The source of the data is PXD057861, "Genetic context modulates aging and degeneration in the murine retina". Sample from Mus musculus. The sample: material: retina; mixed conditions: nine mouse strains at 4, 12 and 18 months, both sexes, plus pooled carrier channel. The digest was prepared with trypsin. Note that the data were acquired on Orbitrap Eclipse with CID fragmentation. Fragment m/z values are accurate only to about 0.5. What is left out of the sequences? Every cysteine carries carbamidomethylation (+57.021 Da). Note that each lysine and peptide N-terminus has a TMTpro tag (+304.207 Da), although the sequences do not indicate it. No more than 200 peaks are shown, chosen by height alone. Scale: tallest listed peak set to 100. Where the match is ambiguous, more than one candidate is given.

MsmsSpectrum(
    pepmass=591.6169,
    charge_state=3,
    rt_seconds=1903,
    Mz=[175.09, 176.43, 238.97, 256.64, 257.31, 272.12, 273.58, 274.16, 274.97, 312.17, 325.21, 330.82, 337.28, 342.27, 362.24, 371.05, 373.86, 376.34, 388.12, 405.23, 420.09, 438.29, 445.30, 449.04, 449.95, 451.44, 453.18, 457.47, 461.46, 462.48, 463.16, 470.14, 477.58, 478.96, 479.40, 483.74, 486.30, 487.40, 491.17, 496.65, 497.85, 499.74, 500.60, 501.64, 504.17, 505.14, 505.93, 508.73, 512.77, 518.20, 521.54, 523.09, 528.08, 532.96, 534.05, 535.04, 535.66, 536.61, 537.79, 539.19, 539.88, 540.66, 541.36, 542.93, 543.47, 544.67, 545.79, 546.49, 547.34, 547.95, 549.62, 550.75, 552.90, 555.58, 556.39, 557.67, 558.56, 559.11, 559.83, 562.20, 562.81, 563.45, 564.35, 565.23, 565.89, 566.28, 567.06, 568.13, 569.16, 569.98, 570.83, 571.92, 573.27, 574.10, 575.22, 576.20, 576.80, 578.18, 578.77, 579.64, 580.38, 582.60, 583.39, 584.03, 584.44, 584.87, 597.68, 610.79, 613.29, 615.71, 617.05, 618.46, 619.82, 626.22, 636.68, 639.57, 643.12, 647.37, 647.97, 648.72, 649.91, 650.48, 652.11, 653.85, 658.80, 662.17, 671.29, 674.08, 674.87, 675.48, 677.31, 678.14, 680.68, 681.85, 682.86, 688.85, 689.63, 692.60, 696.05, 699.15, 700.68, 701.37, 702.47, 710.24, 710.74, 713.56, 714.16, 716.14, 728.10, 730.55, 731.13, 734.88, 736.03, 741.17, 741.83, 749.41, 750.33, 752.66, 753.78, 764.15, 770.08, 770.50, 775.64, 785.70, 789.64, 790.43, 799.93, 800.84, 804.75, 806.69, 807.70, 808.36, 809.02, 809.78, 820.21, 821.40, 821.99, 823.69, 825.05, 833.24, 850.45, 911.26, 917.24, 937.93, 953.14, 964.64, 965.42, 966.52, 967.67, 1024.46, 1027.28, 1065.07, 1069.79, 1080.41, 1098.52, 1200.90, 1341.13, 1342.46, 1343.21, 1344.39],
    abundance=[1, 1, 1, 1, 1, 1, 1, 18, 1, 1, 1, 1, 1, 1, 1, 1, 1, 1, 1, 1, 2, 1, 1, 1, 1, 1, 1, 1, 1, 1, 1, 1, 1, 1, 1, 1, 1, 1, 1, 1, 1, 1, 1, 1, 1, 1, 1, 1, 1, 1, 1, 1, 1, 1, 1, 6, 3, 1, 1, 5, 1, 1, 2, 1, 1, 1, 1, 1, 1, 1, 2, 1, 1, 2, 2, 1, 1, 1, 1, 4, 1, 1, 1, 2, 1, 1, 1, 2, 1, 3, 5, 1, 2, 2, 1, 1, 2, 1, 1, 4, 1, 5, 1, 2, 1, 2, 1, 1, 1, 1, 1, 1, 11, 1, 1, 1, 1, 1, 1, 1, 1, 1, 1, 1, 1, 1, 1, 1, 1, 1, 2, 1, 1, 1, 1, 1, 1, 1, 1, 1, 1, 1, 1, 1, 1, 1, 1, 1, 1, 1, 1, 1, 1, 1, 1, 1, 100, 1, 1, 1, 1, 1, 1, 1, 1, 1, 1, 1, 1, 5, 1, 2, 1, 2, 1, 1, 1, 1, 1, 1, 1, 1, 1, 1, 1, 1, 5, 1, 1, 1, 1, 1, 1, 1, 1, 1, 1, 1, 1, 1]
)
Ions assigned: 274.16 y2; 562.20 y9++; 619.82 y10++; 677.31 y11++; 535.04 b2; 750.33 b10++
Match: DDDRYEQASDVR
Confidence in the match: 99%
Close rivals: n/a
Monoisotopic mass: 1771.8298 Da | Share of listed intensity explained: 46% | Cleavages seen: 4 of 11 | Species: Mus musculus | Precursor neutral mass: 1771.829 Da | Order not shown by the fragments: R4-D10, V11-R12